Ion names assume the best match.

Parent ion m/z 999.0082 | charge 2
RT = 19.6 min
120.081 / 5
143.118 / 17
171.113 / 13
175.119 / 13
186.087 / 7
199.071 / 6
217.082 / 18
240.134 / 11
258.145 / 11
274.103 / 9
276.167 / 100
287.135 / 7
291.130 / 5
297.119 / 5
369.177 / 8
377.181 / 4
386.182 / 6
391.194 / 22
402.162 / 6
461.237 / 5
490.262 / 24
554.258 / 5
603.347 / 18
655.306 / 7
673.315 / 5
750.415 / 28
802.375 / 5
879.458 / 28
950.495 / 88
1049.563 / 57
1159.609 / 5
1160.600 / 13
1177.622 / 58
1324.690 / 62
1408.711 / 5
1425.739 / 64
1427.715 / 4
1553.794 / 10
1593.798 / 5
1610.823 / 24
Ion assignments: {"175.119": "y1", "276.167": "y2", "391.194": "y3", "490.262": "y4", "603.347": "y5", "750.415": "y6", "879.458": "y7", "950.495": "y8", "1049.563": "y9", "1177.622": "y10", "1324.690": "y11", "1425.739": "y12", "1553.794": "y13", "1610.823": "y14", "171.113": "b2", "258.145": "b3", "673.315": "b7", "1159.609": "y10-H2O", "1160.600": "y10-NH3", "1408.711": "y12-NH3", "1593.798": "y14-NH3", "240.134": "b3-H2O", "369.177": "b4-H2O", "554.258": "b6-H2O", "655.306": "b7-H2O", "802.375": "b8-H2O", "143.118": "a2", "186.087": "internal GQ", "199.071": "internal SE-H2O", "217.082": "internal SE", "274.103": "internal SEG", "287.135": "internal GQT", "377.181": "internal QTF", "402.162": "internal SEGQ", "461.237": "internal AEFI", "120.081": "immonium F"}
Leading candidate: GLSEGQTFQVAEFIVDTR
Conf.: secure
Next best: none close
Molecular formula: C88H137N23O30
Bond coverage: 16 of 17
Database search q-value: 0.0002
Neutral mass: 1996.002 Da
Order not fixed by the main ion series: G1-L2

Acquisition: Proteins were proteolysed with trypsin. Fragmentation | HCD.